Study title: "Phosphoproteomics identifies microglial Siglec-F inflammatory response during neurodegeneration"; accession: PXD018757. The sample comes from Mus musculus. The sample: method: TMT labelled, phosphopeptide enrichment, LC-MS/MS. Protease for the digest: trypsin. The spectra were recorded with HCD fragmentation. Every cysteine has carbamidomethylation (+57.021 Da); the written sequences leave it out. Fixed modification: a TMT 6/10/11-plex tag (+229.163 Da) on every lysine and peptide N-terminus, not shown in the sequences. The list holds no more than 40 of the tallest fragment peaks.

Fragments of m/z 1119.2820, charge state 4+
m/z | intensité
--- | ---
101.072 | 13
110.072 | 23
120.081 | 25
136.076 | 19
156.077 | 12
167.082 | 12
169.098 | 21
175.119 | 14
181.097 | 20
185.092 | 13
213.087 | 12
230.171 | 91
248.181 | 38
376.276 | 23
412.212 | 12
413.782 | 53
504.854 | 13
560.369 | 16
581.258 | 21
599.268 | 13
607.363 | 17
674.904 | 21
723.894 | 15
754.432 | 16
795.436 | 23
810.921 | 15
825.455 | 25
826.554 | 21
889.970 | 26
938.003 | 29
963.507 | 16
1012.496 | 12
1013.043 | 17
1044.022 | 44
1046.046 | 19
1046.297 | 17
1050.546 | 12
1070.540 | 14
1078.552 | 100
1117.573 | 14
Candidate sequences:
* VKAS[Phospho]PIT[Phospho]NDGEDEFVPS[Phospho]DGLDKDEYAFSSGK (very likely)
Elemental formula: C176[13C]16H300N39[15N]4O72P3 | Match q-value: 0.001 | Protein: DNA topoisomerase 2-beta (Top2b, Q64511) | Organism: Mus musculus | Residues the ladder does not order: V1-D18, G19-D21, K22-D23, E24-A26, S28-G30
Ion assignments: 120.081 immonium F; 136.076 immonium Y; 230.171 cleaved tag; 376.276 y1; 413.782 b4-H3PO4++; 607.363 y4; 723.894 b9-H3PO4++; 754.432 y5; 795.436 y10++; 826.554 b4-H3PO4; 938.003 y13++; 1012.496 b14-H3PO4++; 1078.552 y16-H3PO4++; 1117.573 y8